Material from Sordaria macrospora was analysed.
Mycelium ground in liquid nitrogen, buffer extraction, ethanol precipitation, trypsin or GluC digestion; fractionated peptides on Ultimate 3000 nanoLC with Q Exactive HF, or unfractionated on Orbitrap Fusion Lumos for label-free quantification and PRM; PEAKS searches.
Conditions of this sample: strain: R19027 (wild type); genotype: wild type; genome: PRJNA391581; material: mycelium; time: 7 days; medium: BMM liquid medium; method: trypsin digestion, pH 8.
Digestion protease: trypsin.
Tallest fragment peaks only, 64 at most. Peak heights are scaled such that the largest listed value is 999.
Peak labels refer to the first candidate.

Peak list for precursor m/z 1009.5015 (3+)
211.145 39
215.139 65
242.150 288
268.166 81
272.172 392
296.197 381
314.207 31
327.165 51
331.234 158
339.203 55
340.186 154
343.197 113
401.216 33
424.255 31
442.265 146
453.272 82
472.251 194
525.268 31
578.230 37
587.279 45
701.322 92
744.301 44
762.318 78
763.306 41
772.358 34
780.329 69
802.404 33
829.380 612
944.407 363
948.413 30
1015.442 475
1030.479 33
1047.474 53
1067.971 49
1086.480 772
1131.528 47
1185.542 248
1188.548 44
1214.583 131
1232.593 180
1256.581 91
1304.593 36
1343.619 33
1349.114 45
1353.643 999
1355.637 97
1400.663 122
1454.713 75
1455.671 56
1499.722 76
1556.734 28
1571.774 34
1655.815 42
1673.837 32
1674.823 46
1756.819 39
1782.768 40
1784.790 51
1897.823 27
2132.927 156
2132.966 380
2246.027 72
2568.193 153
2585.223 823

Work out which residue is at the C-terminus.
It is arginine (R).

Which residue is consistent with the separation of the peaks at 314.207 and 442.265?
Spacing 128.058 -> glutamine (Q), residue mass 128.059.

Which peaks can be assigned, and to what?
272.172 [y2 +PR], 401.216 [y3 +E], 472.251 [y4 +A], 587.279 [y5 +D], 701.322 [y6 +N], 772.358 [y7 +A], 829.380 [y8 +G], 944.407 [y9 +D], 1015.442 [y10 +A], 1086.480 [y11 +A], 1185.542 [y12 +V], 1256.581 [y13 +A], 1353.643 [y14 +P], 2132.966 [y21], 2246.027 [y22 +I], 2585.223 [y25 +PLE], 314.207 [b3 +VTL], 442.265 [b4 +Q], 1673.837 [b15], 2568.193 [y25-NH3], 296.197 [b3-H2O], 424.255 [b4-H2O], 211.145 [int PL], 215.139 [int TL], 242.150 [int LQ], 268.166 [int PAV], 339.203 [int LQP], 340.186 [int PLE], 343.197 [int TLQ], 453.272 [int PLEI], 525.268 [int PAVAAD], 578.230 [int PHDNN]

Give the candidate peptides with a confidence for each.
1. VTLQPLEIPHDNNTTPAVAADGANDAEPR - 0.99

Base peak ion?
m/z 1353.643, ion y14, the last 14 residues (PAVAADGANDAEPR), charge 1+.